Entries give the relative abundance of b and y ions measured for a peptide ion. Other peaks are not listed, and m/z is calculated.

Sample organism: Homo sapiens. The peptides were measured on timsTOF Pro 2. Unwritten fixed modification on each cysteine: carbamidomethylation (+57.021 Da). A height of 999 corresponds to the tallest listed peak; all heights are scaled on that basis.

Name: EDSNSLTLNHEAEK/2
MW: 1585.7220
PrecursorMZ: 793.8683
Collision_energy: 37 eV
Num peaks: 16
245.077 999 b(2)
276.155 910 y(2)
332.109 532 b(3)
347.193 524 y(3)
446.152 725 b(4)
533.184 379 b(5)
613.294 516 y(5)
646.268 580 b(6)
727.337 500 y(6)
840.421 758 y(7)
941.469 435 y(8)
1054.553 435 y(9)
1141.585 153 y(10)
1240.544 395 b(11)
1255.628 330 y(11)
1342.660 411 y(12)

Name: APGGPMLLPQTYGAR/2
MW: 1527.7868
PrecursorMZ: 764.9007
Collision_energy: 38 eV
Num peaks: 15
283.140 982 b(4)
380.193 279 b(5)
466.241 311 y(4)
511.233 377 b(6)
567.289 377 y(5)
624.317 229 b(7)
695.347 235 y(6)
737.401 317 b(8)
792.400 999 y(7)
905.484 628 y(8)
1018.568 295 y(9)
1063.560 55 b(11)
1149.609 224 y(10)
1246.661 49 y(11)
1303.683 158 y(12)

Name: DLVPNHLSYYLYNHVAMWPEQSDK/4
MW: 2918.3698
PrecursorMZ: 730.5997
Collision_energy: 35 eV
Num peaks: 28
229.118 554 b(2)
328.187 378 b(3)
349.172 305 y(3)
445.206 481 y(7)++
477.230 390 y(4)
606.273 347 y(5)
658.338 445 b(11)++
664.309 798 y(11)++
703.326 786 y(6)
721.330 932 y(12)++
789.425 79 b(7)
802.862 432 y(13)++
859.404 475 y(14)++
865.420 341 b(14)++
876.457 177 b(8)
889.405 262 y(7)
950.473 999 b(16)++
1015.993 493 b(17)++
1020.445 560 y(8)
1065.983 493 y(17)++
1091.483 396 y(9)
1109.033 579 b(18)++
1190.551 280 y(10)
1191.055 420 y(19)++
1202.584 55 b(10)
1296.602 384 y(21)++
1327.610 512 y(11)
1604.716 134 y(13)

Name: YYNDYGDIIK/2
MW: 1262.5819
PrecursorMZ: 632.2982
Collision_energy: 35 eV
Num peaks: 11
260.197 443 y(2)
327.134 375 b(2)
373.281 303 y(3)
488.308 411 y(4)
545.329 999 y(5)
556.204 249 b(4)
708.393 791 y(6)
823.420 371 y(7)
891.316 45 b(7)
937.463 782 y(8)
1100.526 185 y(9)

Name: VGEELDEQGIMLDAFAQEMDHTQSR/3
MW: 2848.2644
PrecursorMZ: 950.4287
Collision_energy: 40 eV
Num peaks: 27
286.140 503 b(3)
372.175 644 y(6)++
415.182 629 b(4)
437.695 584 y(7)++
491.257 437 y(4)
528.266 999 b(5)
566.246 540 y(9)++
601.765 548 y(10)++
628.316 422 y(5)
643.293 451 b(6)
710.817 562 y(12)++
768.331 696 y(13)++
772.336 407 b(7)
824.873 481 y(14)++
874.384 459 y(7)
890.393 540 y(15)++
900.395 385 b(8)
975.446 681 y(17)++
1039.475 392 y(18)++
1070.500 266 b(10)
1103.996 570 y(19)++
1131.485 237 y(9)
1161.510 703 y(20)++
1202.522 696 y(10)
1218.052 570 y(21)++
1349.590 178 y(11)
1420.627 333 y(12)

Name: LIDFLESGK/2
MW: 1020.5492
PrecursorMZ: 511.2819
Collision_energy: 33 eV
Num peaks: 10
204.134 99 y(2)
227.175 157 b(2)
291.166 606 y(3)
342.202 88 b(3)
420.209 443 y(4)
489.271 97 b(4)
533.293 233 y(5)
680.361 336 y(6)
795.388 999 y(7)
908.472 121 y(8)

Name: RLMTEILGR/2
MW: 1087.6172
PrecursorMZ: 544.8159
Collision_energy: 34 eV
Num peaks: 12
232.140 452 y(2)
345.224 513 y(3)
458.309 235 y(4)
502.281 374 b(4)
587.351 269 y(5)
631.323 391 b(5)
688.399 643 y(6)
744.407 808 b(6)
819.439 339 y(7)
857.491 391 b(7)
914.513 408 b(8)
932.523 999 y(8)

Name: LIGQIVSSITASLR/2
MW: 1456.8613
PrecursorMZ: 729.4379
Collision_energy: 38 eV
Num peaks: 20
227.175 159 b(2)
284.197 19 b(3)
288.203 144 y(2)
375.235 125 y(3)
412.255 933 b(4)
446.272 423 y(4)
525.340 254 b(5)
547.320 254 y(5)
624.408 188 b(6)
660.404 356 y(6)
711.440 49 b(7)
747.436 409 y(7)
798.472 40 b(8)
834.468 999 y(8)
911.556 89 b(9)
933.536 910 y(9)
1046.620 529 y(10)
1174.679 138 y(11)
1231.700 442 y(12)
1344.785 72 y(13)

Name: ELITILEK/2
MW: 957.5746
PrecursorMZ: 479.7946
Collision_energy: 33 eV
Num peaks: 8
243.134 999 b(2)
356.218 673 b(3)
457.266 704 b(4)
570.350 852 b(5)
603.371 820 y(5)
683.434 326 b(6)
716.455 442 y(6)
829.539 747 y(7)